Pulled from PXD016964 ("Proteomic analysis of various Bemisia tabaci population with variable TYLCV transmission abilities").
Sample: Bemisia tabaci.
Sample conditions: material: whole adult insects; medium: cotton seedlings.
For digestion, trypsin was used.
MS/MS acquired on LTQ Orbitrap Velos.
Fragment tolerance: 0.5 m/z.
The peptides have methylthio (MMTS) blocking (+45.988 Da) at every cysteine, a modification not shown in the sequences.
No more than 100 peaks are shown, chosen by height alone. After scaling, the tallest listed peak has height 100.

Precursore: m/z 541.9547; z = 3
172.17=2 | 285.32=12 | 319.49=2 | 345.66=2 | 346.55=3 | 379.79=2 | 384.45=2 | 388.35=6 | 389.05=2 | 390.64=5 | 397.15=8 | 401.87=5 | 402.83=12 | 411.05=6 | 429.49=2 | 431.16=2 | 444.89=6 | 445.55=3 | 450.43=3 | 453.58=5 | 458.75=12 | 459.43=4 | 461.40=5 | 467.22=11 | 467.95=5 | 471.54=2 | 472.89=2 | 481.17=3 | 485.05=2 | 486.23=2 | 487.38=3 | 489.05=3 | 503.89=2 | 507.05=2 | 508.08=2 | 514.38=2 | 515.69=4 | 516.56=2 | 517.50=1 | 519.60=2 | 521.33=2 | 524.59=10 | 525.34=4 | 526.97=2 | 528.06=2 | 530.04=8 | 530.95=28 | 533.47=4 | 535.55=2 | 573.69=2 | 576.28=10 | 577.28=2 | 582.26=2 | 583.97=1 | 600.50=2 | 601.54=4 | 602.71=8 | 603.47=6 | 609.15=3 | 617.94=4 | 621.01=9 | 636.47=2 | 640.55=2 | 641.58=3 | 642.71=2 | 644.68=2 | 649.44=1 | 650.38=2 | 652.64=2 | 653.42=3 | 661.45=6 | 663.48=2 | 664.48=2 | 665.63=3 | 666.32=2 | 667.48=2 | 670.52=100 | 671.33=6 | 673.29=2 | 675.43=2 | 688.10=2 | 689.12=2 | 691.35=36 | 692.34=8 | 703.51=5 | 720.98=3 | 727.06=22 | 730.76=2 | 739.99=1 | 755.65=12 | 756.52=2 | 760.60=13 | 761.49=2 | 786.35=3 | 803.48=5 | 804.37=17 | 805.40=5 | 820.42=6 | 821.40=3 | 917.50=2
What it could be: {"NGLVHWLLDDAAATK": "99%"}
Modifications: none
Precursor error: +0.4 ppm
Intensity explained: 50%
Bond coverage: 10 of 14
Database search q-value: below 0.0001
From protein: 6-phosphogluconolactonase (BEMITA_LOCUS2889, A0A9P0F0B8)
Location: 223-237
Protein's organism: Bemisia tabaci
Observed mass: 1622.842 Da
Residues the ladder does not order: H5-L7, A13-K15
Ions assigned: 172.17 b(2)+, 285.32 b(3)+, 402.83 y(8)++, 467.22 b(8)++, 524.59 b(9)++, 576.28 y(6)+, 577.28 y(6)+ M+1, 582.26 b(10)++, 617.94 b(11)++, 621.01 y(11)++, 653.42 b(12)++, 670.52 y(12)++, 691.35 y(7)+, 692.34 y(7)+ M+1, 727.06 y(13)++, 755.65 y(14)++, 804.37 y(8)+, 805.40 y(8)+ M+1, 820.42 b(7)+, 821.40 b(7)+ M+1